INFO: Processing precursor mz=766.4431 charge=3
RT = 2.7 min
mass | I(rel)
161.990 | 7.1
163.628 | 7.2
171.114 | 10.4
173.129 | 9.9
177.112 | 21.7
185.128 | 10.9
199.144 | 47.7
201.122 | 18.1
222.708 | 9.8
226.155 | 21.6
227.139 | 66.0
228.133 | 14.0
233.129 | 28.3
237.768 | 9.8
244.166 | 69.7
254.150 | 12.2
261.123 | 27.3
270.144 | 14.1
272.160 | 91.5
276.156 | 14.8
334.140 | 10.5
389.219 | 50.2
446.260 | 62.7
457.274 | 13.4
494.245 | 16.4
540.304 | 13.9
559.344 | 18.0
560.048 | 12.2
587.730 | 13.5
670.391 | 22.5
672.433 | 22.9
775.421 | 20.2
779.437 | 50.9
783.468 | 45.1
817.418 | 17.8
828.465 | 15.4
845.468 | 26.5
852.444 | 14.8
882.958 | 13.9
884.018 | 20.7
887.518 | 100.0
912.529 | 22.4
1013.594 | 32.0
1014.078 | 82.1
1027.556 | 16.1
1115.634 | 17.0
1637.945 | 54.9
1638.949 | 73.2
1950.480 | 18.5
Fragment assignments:
b1 171.11
a2 244.17
b2-H2O 254.15
b2 272.16
y2 276.16
internal PYK 389.22
y4 446.26
y5 559.34
internal PYKPAI 670.39
y6 672.43
y7-NH3 783.47
b7 828.47
y8 887.52
y18^2 1013.59
y15 1637.95
y15 M+1 1638.95
Putative peptide: [+57.0215]-ITPYKPAILENLSQLLGLEK
Confidence: 40%
Neutral mass: 2296.307 Da

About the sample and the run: The sample: organism: Helicobacter pylori. Enzyme used for proteolysis: trypsin.